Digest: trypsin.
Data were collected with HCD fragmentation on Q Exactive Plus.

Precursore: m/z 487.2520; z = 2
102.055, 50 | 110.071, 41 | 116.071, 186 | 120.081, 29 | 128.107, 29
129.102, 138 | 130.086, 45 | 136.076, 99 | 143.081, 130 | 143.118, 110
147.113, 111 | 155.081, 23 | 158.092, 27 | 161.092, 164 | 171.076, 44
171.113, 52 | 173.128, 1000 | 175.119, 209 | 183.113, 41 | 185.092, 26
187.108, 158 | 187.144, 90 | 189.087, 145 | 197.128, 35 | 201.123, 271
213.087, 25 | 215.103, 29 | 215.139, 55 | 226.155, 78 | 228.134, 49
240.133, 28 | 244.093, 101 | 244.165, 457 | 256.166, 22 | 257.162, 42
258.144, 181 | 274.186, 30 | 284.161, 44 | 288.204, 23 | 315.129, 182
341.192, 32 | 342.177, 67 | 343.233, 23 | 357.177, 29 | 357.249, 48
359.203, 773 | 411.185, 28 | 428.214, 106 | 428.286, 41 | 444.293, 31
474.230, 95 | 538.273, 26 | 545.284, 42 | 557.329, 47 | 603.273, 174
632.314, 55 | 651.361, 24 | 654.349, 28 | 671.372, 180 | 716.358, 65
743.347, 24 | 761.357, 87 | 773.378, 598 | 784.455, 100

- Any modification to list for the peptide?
  No modification to report.

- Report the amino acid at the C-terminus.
  Residue: arginine (R).

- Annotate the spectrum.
  175.119 → y1
359.203 → y3
474.230 → y4
603.273 → y5
716.358 → y6
773.378 → y7
201.123 → b2
258.144 → b3
158.092 → y1-NH3
341.192 → y3-H2O
342.177 → y3-NH3
183.113 → b2-H2O
240.133 → b3-H2O
173.128 → a2
143.118 → internal LG-CO
171.113 → internal LG
185.092 → internal PS
213.087 → internal DP
102.055 → imm(E)

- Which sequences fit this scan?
  SLGLEDPSR
How sure: high
Another precursor seems to contribute: STINEALPK, charge 2, m/z 486.77; its peaks: y1 147.113, b2 189.087, y2 244.165, y3 357.249, y4 428.286, y5 557.329, y6 671.372, y7 784.455